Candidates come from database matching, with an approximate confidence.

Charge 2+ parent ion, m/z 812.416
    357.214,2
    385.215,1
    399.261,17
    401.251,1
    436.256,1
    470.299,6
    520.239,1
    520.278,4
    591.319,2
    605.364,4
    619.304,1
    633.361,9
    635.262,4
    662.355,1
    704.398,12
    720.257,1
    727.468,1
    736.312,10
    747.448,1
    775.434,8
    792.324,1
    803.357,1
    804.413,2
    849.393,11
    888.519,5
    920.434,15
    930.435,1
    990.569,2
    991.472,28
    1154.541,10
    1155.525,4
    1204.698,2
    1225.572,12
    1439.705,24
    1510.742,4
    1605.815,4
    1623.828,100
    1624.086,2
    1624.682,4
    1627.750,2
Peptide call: IAK(hib)AYAALTDEESR
Match confidence: 90%
Formula: C70H114N18O26
Share of listed intensity explained: 89%
Bond coverage: 10 of 13
Assignments: {"357.214": "int(AK(hib)A)", "399.261": "b3", "436.256": "b8-17^2+", "470.299": "b4", "520.239": "y4", "520.278": "int(AK(hib)AY)", "605.364": "a5", "633.361": "b5", "635.262": "y5", "704.398": "b6", "736.312": "y6", "775.434": "b7", "849.393": "y7", "888.519": "b8", "920.434": "y8", "991.472": "y9", "1154.541": "y10", "1225.572": "y11", "1439.705": "y12", "1510.742": "y13", "1623.828": "parent"}

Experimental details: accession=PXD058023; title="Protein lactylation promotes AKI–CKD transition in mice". Sample origin: Mus musculus. The sample: material: kidney. Protease for the digest: trypsin. The peptides were measured on timsTOF Pro. The software merged each recognised isotope cluster into one peak at charge 1.